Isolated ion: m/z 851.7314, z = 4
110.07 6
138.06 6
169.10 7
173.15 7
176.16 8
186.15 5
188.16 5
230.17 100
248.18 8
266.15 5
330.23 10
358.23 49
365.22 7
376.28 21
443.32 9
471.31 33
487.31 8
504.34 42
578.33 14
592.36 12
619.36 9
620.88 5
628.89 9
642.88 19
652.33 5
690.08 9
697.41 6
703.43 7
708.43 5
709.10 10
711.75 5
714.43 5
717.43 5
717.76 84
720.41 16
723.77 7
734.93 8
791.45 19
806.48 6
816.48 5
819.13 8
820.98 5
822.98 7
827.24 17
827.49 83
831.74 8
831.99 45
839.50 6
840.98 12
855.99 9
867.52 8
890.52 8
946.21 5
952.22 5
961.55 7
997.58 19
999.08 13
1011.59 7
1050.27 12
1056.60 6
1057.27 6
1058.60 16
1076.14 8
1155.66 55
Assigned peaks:
- 376.28: y1
- 504.34: y2
- 619.36: y3
- 720.41: y4
- 791.45: y5
- 890.52: y6
- 961.55: y7
- 1058.60: y8
- 1155.66: y9
- 578.33: y9²⁺
- 358.23: b1
- 471.31: b2
- 697.41: b4
- 592.36: b6²⁺
- 642.88: b7²⁺
- 734.93: b9²⁺
- 855.99: b11²⁺
- 690.08: b12³⁺
- 487.31: y2-NH3
- 1011.59: y15-H3PO4²⁺
- 1076.14: b13-H3PO4²⁺
- 330.23: a1
- 443.32: a2
- 827.24: parent-H3PO4⁴⁺
- 169.10: PA internal
- 266.15: PPA internal
- 365.22: PPAV internal
- 230.17: whole tag
Candidate peptides:
- (tmt)-QIPEK(tmt)ETPSIEK(tmt)T(ph)PPAVATDQK(tmt) | 95%
Modifications: a TMT 6/10/11-plex tag on the N-terminus, a TMT 6/10/11-plex tag on K5, a TMT 6/10/11-plex tag on K12, phosphorylation on T13 and a TMT 6/10/11-plex tag on K22 | Molecular formula: C137[13C]16H256N31[15N]4O48P | Monoisotopic mass: 3402.8823 Da | Error: +4.2 ppm | Intensity explained: 54% | Bonds covered: 17 of 21 | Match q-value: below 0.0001 | Protein: Protein piccolo (Pclo, Q9QYX7) | Neutral mass: 3402.896 Da

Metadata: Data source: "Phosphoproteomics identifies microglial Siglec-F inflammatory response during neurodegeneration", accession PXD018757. Species sampled: Mus musculus. Conditions of this sample: method: TMT labelled, phosphopeptide enrichment, LC-MS/MS. The peptides result from digestion with trypsin. Note that fragmentation was by HCD.